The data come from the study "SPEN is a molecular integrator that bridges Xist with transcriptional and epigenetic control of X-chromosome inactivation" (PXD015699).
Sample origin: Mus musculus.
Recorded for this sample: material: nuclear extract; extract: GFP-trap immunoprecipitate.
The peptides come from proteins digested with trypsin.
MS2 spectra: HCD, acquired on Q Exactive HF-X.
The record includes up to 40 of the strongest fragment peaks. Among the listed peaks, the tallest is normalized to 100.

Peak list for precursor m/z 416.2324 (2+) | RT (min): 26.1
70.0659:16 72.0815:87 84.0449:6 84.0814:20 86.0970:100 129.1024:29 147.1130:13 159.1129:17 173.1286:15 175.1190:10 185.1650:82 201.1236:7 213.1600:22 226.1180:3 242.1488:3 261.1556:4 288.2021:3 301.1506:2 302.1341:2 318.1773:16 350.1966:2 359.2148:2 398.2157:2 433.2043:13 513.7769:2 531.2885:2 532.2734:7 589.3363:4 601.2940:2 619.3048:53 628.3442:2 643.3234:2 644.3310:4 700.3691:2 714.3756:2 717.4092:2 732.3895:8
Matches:
1) VLSVDGNK (99%)
PTMs: none
Elemental formula: C35H62N10O13
Precursor error: +0.6 ppm
Protein match: Transcription elongation factor SPT5 (Supt5h, O55201)
Location: 438-445
Taxon: Mus musculus
Stretches of unproven order: none
Assignments:
72.0815: immonium V
84.0814: immonium K-NH3
86.0970: immonium L/I
129.1024: y1-H2O
147.1130: y1
173.1286: internal LS-CO
185.1650: a2
201.1236: internal LS
213.1600: b2
261.1556: y2
301.1506: y3-NH3
302.1341: internal SVD
318.1773: y3
433.2043: y4
532.2734: y5
601.2940: y6-H2O
619.3048: y6
714.3756: y7-H2O
732.3895: y7